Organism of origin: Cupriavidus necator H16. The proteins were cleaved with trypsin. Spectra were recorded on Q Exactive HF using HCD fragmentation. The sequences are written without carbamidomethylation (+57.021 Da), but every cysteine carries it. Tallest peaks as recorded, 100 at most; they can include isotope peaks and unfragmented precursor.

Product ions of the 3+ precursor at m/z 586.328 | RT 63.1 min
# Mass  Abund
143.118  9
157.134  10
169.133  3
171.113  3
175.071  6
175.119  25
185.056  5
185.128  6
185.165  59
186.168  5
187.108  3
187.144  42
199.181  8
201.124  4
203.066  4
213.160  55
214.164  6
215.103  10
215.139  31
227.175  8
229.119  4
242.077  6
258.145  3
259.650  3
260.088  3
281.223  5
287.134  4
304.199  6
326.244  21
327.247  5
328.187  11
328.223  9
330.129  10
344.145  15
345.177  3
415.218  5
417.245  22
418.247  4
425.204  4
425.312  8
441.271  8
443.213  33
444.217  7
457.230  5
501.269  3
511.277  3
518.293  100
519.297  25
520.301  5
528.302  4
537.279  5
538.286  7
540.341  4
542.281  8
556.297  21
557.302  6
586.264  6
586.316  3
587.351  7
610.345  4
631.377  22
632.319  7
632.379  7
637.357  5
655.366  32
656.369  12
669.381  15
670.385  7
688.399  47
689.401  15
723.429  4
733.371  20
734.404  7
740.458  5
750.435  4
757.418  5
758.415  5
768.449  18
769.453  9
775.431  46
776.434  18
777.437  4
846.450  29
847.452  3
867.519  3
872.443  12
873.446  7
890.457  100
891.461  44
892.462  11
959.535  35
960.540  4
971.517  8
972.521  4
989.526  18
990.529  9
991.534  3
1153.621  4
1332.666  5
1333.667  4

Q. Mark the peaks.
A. [(175.119, "y1 +R"), (417.245, "y3 +LE"), (518.293, "y4 +T"), (259.650, "y4^2"), (631.377, "y5 +I"), (688.399, "y6 +G"), (775.431, "y7 +S"), (890.457, "y8 +D"), (989.526, "y9 +V"), (1332.666, "y12 +DDL"), (213.160, "b2 +VL"), (326.244, "b3 +L"), (425.312, "b4 +V"), (540.341, "b5 +D"), (655.366, "b6 +D"), (768.449, "b7 +L"), (867.519, "b8 +V"), (287.134, "y2-NH3"), (501.269, "y4-NH3"), (757.418, "y7-H2O"), (872.443, "y8-H2O"), (971.517, "y9-H2O"), (637.357, "b6-H2O"), (750.435, "b7-H2O"), (185.165, "a2"), (740.458, "a7"), (143.118, "int. GI-CO"), (171.113, "int. GI"), (175.071, "int. DS-CO"), (185.056, "int. DS-H2O"), (187.108, "int. VD-CO"), (187.144, "int. IT-CO"), (199.181, "int. LL-CO"), (201.124, "int. DL-CO"), (203.066, "int. DS"), (215.103, "int. VD"), (215.139, "int. IT"), (227.175, "int. LL"), (229.119, "int. DL"), (242.077, "int. DSG-H2O"), (258.145, "int. SGI"), (260.088, "int. DSG"), (328.187, "int. LVD"), (328.223, "int. ITL"), (330.129, "int. VDD"), (344.145, "int. DDL"), (415.218, "int. LVDS"), (441.271, "int. LLVD"), (443.213, "int. LVDD"), (186.168, "a2 M+1"), (214.164, "b2 M+1"), (327.247, "b3 M+1"), (418.247, "y3 M+1"), (444.217, "int. LVDD M+1"), (519.297, "y4 M+1"), (520.301, "y4 M+2"), (632.379, "y5 M+1"), (656.369, "b6 M+1"), (689.401, "y6 M+1"), (769.453, "b7 M+1"), (776.434, "y7 M+1"), (777.437, "y7 M+2"), (873.446, "y8-H2O M+1"), (891.461, "y8 M+1"), (892.462, "y8 M+2"), (972.521, "y9-H2O M+1"), (990.529, "y9 M+1"), (991.534, "y9 M+2"), (1333.667, "y12 M+1")]

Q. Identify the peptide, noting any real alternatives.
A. VLLVDDLVDSGITLER, 99%

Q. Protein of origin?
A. Phosphoribosyltransferase (H16_A2353, Q0K973), residues 97 to 112.

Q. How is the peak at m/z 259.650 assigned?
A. mz=259.650; ion=y4^2; description=the last 4 residues (TLER), charge 2+